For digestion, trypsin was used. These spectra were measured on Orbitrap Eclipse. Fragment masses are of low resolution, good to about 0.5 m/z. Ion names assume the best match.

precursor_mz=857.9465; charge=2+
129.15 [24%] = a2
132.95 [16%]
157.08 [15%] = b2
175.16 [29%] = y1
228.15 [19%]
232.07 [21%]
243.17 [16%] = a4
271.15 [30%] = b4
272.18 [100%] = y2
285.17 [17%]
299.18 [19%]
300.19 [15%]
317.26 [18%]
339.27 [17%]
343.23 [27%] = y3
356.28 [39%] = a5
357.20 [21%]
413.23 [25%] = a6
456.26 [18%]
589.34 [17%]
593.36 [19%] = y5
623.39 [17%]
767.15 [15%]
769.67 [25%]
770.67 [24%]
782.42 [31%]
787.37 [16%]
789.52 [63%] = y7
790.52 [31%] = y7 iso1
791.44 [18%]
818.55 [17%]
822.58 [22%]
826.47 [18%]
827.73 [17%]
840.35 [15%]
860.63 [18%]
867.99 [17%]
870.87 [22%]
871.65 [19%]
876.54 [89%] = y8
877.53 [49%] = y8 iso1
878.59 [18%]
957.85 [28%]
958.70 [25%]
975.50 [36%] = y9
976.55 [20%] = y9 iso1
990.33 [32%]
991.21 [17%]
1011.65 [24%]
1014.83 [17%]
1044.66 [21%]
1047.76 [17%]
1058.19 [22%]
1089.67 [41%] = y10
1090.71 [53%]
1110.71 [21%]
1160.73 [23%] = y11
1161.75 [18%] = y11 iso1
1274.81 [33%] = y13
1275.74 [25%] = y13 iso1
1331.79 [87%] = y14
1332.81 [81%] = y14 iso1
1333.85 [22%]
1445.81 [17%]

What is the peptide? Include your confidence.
{"GVGGIGGGANVSPVSYAPR": "99%"}

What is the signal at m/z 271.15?
Peak m/z 271.15 -> b4: the first 4 residues (GVGG), charge 1+.

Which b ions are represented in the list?
b2 and b4.

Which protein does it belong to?
Tetratricopeptide repeat-containing protein (TGME49_287480, S8GH21), residues 3410 to 3428.

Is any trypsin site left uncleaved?
It has none.